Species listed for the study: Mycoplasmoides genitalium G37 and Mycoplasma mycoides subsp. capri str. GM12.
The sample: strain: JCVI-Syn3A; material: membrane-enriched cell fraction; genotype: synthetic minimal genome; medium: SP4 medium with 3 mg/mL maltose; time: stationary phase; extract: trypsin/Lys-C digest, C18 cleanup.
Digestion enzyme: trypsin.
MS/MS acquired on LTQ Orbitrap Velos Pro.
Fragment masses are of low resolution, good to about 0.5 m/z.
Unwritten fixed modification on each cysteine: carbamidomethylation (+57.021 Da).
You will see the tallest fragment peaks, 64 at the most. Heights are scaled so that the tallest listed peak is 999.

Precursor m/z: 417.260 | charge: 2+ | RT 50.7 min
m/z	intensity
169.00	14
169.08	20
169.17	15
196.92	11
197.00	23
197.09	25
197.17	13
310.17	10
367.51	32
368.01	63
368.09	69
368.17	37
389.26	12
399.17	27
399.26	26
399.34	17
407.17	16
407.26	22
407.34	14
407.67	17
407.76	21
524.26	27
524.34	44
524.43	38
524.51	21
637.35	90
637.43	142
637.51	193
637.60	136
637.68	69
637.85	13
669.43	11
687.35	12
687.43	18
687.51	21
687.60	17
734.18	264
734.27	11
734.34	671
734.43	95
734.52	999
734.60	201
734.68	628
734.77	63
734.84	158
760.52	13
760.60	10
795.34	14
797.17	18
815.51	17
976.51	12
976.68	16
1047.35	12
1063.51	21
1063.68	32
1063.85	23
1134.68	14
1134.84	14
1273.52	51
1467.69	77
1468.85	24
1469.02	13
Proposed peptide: VPIYLTK
Match probability: 90%
Next best: none close
Mods: none
Formula: C41H68N8O10
Monoisotopic mass: 832.5058 Da
Stretches of unproven order: Y4-T6
Explained peaks:
b2	197.09
y6++	368.09
y4	524.34
y5	637.51
b6	687.51
y6	734.52